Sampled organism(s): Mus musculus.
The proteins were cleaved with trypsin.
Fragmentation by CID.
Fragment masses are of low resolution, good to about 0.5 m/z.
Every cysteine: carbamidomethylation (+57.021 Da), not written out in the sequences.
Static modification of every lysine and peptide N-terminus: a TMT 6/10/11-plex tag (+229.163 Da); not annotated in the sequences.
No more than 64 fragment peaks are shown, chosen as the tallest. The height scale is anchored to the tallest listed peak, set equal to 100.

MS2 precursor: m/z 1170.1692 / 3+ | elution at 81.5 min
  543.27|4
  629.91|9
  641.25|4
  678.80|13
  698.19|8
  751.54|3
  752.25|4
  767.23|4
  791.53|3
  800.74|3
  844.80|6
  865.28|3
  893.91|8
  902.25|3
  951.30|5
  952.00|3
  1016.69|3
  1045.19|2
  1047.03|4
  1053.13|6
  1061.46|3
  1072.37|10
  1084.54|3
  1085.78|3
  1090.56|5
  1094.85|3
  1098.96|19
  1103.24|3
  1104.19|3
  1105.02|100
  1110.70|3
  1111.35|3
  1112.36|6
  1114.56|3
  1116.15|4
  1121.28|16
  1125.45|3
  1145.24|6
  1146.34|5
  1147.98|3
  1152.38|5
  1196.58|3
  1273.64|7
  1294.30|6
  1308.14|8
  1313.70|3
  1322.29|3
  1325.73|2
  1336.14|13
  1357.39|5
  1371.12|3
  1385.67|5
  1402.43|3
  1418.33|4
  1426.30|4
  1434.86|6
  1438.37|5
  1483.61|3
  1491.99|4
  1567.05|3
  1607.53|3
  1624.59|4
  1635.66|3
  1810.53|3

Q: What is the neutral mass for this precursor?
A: 3507.486 Da, where the mass equals 3 times (m/z − 1.00728).

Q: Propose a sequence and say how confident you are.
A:
1. VVDYSQFQES[+79.9663]DDADEDYGRDS[+79.9663]GPPAK: highly likely

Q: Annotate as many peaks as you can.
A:
b3: 543.27
y10-H3PO4++: 629.91
y10++: 678.80
y5: 698.19
y14++: 893.91
b8: 1196.58
b20-H3PO4++: 1273.64
b9: 1325.73
b22-H3PO4++: 1385.67
b12-H3PO4: 1624.59